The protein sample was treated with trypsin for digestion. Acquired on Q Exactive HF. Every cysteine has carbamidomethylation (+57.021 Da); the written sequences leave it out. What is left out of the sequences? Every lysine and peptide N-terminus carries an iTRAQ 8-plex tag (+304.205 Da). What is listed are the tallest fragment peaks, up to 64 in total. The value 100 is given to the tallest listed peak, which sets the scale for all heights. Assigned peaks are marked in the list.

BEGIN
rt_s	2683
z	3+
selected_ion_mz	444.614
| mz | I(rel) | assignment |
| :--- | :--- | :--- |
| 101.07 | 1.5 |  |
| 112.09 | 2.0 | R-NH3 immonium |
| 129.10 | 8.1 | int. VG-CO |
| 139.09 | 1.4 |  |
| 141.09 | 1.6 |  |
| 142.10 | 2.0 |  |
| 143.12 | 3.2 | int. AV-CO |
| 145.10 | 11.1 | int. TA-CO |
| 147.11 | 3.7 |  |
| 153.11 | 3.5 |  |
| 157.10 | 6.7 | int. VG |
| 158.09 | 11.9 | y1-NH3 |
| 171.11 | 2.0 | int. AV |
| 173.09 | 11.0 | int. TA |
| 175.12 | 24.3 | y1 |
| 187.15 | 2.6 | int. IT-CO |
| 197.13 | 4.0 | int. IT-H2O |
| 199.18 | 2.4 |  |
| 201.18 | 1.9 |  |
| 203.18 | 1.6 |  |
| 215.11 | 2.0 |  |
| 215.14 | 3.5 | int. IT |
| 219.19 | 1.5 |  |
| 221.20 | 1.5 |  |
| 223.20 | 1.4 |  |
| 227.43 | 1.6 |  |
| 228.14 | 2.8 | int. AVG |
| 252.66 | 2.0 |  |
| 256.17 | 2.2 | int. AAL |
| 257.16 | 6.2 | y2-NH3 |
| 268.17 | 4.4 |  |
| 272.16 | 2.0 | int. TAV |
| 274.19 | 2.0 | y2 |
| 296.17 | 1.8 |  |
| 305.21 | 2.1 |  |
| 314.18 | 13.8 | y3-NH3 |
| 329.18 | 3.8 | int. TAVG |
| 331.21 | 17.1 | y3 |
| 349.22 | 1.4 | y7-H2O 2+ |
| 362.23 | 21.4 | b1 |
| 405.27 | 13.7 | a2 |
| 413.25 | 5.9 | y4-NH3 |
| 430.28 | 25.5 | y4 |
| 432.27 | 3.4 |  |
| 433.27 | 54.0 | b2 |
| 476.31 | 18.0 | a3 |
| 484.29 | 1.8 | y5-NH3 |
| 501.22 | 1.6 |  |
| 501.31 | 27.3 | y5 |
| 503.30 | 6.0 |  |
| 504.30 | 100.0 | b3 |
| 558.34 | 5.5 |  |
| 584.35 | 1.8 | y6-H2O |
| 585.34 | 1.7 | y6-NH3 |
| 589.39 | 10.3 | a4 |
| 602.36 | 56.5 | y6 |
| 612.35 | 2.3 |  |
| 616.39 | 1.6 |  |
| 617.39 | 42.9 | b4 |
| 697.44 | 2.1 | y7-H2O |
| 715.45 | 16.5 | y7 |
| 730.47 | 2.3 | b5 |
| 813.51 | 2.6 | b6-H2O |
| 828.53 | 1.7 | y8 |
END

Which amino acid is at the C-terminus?
Arginine, symbol R.

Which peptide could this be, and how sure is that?
  GAALITAVGVR: 99%

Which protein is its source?
hexokinase (A0A8C2SAV3), residues 958 to 968 (not unique: other genes encoding it, 10).